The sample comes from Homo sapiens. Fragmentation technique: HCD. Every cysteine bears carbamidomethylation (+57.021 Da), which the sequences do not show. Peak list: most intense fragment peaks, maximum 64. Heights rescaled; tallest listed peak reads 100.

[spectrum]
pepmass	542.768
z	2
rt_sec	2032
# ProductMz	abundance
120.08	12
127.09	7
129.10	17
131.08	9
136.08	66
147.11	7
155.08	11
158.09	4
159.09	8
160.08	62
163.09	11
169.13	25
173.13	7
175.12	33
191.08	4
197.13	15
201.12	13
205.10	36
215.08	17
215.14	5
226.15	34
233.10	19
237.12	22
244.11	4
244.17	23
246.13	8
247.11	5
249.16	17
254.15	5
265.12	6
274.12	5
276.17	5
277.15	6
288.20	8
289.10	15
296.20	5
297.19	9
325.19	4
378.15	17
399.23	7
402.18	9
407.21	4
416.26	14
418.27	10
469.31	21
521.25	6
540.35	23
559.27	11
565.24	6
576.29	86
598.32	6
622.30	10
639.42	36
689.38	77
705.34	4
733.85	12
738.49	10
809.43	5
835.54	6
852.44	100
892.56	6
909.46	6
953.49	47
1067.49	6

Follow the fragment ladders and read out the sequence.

The precursor is at m/z 542.768, its charge is 2+, and its neutral mass is 1083.521 Da.

Start at 19.018 (water plus a proton) and follow the y series from the C-terminus:
y1 175.12: +156.10 = R
y2 288.20: +113.08 = L/I
y3 416.26: +128.06 = Q
y4 576.29: +160.03 = C(+57.02)
y5 689.38: +113.09 = L/I
y6 852.44: +163.06 = Y
y7 953.49: +101.05 = T
Whole peptide (MH+) minus the last y ion: 131.04 = M

matched_peptide = MTYLCQIR; calculated_mass = 1083.521 Da. Caveat: nothing in these steps tells L from I.

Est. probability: 99%
Peaks accounted for: {"y1": 175.12, "y2": 288.20, "y3": 416.26, "y4": 576.29, "y5": 689.38, "y6": 852.44, "y7": 953.49, "b2": 233.10, "y1-NH3": 158.09, "y3-NH3": 399.23, "y4-NH3": 559.27, "b2-H2O": 215.08, "b3-H2O": 378.15, "a2": 205.10, "internal-TY-CO": 237.12, "internal-LC-CO": 246.13, "internal-TY-H2O": 247.11, "internal-YL-CO": 249.16, "internal-TY": 265.12, "internal-LC": 274.12, "internal-YL": 277.15, "internal-CQ": 289.10, "internal-LCQ": 402.18, "internal-YLCQ": 565.24, "Imm-Y": 136.08}